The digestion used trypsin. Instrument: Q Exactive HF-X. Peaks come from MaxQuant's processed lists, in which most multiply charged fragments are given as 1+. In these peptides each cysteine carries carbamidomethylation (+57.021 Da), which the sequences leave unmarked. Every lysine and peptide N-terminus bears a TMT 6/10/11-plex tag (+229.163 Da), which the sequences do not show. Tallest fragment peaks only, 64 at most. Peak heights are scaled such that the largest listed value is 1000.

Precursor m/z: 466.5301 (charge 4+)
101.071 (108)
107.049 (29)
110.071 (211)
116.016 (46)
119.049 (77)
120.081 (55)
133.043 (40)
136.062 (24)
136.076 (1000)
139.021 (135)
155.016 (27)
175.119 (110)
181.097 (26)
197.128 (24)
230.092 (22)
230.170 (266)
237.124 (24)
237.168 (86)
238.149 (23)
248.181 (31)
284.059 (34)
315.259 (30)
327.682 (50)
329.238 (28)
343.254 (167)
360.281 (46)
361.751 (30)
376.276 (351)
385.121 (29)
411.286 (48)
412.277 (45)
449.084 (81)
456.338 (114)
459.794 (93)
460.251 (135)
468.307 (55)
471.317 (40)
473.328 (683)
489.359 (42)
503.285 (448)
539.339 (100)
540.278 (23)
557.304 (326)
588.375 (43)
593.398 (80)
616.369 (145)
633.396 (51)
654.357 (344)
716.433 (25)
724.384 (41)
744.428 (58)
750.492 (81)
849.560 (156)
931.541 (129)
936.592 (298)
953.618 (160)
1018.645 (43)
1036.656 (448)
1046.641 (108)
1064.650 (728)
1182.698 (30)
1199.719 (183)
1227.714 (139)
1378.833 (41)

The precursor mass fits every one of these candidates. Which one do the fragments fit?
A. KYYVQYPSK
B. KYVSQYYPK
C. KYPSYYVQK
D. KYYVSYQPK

B, KYVSQYYPK.

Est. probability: 0.99
Fragment annotation: [(101.071, "Q immonium"), (136.076, "Y immonium"), (230.170, "cleaved tag"), (237.168, "y2++"), (376.276, "y1"), (459.794, "b4-H2O++"), (473.328, "y2"), (750.492, "b2"), (849.560, "b3"), (936.592, "b4"), (1036.656, "a5"), (1046.641, "b5-H2O"), (1064.650, "b5"), (1199.719, "a6"), (1227.714, "b6")]